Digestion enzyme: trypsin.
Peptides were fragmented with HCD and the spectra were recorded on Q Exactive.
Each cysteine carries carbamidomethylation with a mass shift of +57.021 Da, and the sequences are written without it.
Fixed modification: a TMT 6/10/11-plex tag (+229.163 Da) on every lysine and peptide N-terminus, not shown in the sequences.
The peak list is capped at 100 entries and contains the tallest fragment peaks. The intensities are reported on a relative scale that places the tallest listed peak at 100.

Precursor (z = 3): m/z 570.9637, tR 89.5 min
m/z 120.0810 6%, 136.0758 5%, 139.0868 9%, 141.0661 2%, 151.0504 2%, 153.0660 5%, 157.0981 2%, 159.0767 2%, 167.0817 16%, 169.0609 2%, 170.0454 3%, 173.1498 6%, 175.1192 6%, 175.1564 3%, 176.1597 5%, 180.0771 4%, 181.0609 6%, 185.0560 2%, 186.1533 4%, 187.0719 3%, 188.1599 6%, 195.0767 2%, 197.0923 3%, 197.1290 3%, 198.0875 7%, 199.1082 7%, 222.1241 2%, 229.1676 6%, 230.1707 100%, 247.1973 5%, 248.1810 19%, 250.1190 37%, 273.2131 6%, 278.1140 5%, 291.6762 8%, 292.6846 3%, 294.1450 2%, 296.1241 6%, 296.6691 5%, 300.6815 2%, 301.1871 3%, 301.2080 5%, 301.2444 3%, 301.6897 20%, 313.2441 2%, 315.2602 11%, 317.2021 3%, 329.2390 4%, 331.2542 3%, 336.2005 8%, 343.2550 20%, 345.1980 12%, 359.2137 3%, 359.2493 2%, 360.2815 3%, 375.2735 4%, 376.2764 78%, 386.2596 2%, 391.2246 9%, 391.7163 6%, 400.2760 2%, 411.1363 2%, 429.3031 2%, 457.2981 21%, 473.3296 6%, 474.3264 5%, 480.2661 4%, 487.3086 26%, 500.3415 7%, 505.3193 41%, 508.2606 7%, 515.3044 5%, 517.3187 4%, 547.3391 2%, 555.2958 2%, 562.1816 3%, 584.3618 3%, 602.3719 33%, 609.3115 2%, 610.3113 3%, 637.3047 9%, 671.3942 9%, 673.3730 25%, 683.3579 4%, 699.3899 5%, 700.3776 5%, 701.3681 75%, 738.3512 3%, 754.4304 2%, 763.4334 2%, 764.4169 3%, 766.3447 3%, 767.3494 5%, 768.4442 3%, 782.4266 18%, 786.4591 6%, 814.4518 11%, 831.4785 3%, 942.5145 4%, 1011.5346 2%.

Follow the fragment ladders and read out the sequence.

With a charge of 3+, the precursor at m/z 570.9637 amounts to 1709.869 Da as a neutral molecule.

y ladder, starting at 19.018 for water plus a proton, read from the C-terminus:
y1 376.2764: +357.2586 = K(+229.16)
y2 505.3193: +129.0429 = E
y3 602.3719: +97.0526 = P
Remaining mass between the last y ion and MH+: 1108.50 = a stretch of undetermined residues

In the b series, reading runs from the N-terminus and begins at a proton (1.007):
b1 343.2550: +342.2477 = L/I with the terminal +229.16
b2 457.2981: +114.0431 = N
b4 701.3681: +244.0700 = perhaps D + E, or M(+15.99) + P (order unknown)
b5 814.4518: +113.0837 = L/I
b6 942.5145: +128.0627 = Q

The complement of y 602.3719 lies 167.00 from b 942.5145: S(+79.97)

Combined: LN(244.0700 Da)LQS[Phospho]PEK. These steps give only the mass of each gap. Any L could be I.

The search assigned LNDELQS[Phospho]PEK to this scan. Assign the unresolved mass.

244.0700: DE, 244.070 by calculation
The peptide's calculated mass is 1709.864 Da.

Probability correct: 0.99
What each peak is: 230.1707 tag ion | 292.6846 y3-H2O++ | 301.6897 y3++ | 315.2602 a1 | 336.2005 y4-H3PO4++ | 343.2550 b1 | 359.2493 y1-NH3 | 376.2764 y1 | 429.3031 a2 | 457.2981 b2 | 487.3086 y2-H2O | 505.3193 y2 | 555.2958 b3-NH3 | 584.3618 y3-H2O | 602.3719 y3 | 671.3942 y4-H3PO4 | 673.3730 a4 | 683.3579 b4-H2O | 701.3681 b4 | 786.4591 a5 | 814.4518 b5 | 942.5145 b6 | 1011.5346 b7-H3PO4